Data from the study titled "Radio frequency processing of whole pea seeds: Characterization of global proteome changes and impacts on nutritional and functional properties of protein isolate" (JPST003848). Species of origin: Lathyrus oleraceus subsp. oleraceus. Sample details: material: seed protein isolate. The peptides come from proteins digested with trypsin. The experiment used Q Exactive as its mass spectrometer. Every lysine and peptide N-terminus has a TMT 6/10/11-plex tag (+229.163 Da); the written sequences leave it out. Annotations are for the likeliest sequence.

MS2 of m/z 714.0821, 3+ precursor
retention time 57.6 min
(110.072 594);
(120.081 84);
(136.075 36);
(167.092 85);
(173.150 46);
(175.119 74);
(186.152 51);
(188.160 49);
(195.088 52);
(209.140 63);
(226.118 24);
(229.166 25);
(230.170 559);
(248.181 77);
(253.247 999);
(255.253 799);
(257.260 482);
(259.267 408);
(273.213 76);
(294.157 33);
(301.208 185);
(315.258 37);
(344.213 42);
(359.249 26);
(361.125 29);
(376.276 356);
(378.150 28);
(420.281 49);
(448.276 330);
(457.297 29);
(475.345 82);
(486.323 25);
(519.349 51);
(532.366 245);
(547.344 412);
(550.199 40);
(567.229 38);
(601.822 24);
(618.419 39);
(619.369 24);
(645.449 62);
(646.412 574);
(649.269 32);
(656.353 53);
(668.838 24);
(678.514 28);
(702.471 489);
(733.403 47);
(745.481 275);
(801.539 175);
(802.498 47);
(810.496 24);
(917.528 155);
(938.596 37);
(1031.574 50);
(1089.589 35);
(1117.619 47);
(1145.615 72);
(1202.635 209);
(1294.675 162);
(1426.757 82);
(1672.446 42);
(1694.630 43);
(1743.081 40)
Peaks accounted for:
- immonium H, 110.072
- immonium F, 120.081
- int. GH-CO, 167.092
- int. GH, 195.088
- intact tag, 230.170
- a1, 273.213
- int. GHV, 294.157
- b1, 301.208
- y1-NH3, 359.249
- y1, 376.276
- a2, 420.281
- b2, 448.276
- y2, 475.345
- a3, 519.349
- y3, 532.366
- b3, 547.344
- a4, 618.419
- y4, 645.449
- b4, 646.412
- y5, 702.471
- b5, 745.481
- y6, 801.539
- b6, 802.498
- b7, 917.528
- y7, 938.596
- b8, 1031.574
- a9, 1117.619
- b9, 1145.615
- b10, 1202.635
What it could be:
  AFVVVGDNNGHVGLGVK | 99%
Mass error: +1.8 ppm | Backbone bonds with an ion: 16 of 16 | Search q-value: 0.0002 | Precursor neutral mass: 2139.224 Da